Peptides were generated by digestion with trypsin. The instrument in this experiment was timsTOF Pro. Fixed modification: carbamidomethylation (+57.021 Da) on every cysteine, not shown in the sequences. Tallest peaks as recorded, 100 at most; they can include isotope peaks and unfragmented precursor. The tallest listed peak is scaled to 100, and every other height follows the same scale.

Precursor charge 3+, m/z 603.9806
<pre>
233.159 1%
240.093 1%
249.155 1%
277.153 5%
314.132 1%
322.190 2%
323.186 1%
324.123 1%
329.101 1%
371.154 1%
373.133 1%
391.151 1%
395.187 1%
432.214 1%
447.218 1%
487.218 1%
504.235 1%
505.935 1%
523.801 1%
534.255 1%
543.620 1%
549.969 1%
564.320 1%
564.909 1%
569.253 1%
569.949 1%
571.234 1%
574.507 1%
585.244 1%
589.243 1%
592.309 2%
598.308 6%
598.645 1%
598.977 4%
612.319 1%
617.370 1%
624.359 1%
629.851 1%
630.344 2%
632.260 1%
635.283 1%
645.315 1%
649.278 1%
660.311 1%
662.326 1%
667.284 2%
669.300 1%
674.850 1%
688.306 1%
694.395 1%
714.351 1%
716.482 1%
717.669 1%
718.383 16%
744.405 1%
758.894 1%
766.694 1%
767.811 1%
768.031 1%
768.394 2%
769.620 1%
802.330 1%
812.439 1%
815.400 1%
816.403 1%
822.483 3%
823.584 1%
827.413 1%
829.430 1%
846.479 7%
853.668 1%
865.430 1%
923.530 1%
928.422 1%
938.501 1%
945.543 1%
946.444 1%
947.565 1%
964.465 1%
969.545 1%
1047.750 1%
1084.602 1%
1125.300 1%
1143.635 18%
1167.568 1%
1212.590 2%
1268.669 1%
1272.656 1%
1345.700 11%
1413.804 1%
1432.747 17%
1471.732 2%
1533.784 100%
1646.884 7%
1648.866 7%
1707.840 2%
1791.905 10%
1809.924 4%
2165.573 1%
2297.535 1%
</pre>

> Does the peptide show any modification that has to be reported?
None to report.

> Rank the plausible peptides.
YLTSSDPTVKPALDFR
Confidence: firm, 99%

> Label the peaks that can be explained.
* 322.190 = y2
* 718.383 = y6
* 846.479 = y7
* 945.543 = y8
* 523.801 = y9++
* 1143.635 = y10
* 629.851 = y11++
* 1345.700 = y12
* 1432.747 = y13
* 1533.784 = y14
* 1646.884 = y15
* 277.153 = b2
* 667.284 = b6
* 964.465 = b9
* 758.894 = y14-NH3++
* 447.218 = b4-H2O
* 534.255 = b5-H2O
* 649.278 = b6-H2O
* 946.444 = b9-H2O
* 1471.732 = b14-NH3
* 249.155 = a2
* 598.308 = precursor-NH3+++
* 1809.924 = precursor
* 314.132 = internal-DPT
* 598.645 = precursor-NH3+++ M+1

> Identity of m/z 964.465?
Ion b9 is the peak at m/z 964.465: the first 9 residues (YLTSSDPTV), charge 1+.